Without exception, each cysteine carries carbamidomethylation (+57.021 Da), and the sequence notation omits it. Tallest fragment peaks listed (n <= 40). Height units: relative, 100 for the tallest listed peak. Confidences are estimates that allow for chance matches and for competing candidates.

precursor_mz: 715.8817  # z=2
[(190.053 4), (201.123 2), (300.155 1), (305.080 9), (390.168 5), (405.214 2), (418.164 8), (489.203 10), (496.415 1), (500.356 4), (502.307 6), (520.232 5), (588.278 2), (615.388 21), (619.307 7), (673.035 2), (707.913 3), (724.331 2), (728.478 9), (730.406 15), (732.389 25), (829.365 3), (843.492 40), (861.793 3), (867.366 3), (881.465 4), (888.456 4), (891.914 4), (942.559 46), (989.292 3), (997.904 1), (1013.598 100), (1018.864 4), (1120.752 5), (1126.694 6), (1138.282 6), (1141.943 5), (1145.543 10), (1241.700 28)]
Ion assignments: 1013.598 (y9) | 942.559 (y8) | 843.492 (y7) | 1241.700 (y11) | 615.388 (y5) | 730.406 (y6) | 489.203 (b4) | 305.080 (b2) | 418.164 (b3) | 1126.694 (y10) | 390.168 (a3) | 500.356 (y4) | 190.053 (b1) | 588.278 (b5) | 300.155 (int. DIA)
Peptide call: [Acetyl]-M[Oxidation]DIAVLDDIIVR
Assignment confidence: 99%
Bond coverage: 8 of 11
Protein: Serine/threonine-protein phosphatase (LOC112284632, A0A2K1KDA9)
Species: Physcomitrium patens
Residues whose order the peaks leave open: I9-R12

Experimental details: The material is from Physcomitrium patens. Proteins were proteolysed with trypsin. Measured on LTQ Orbitrap Velos.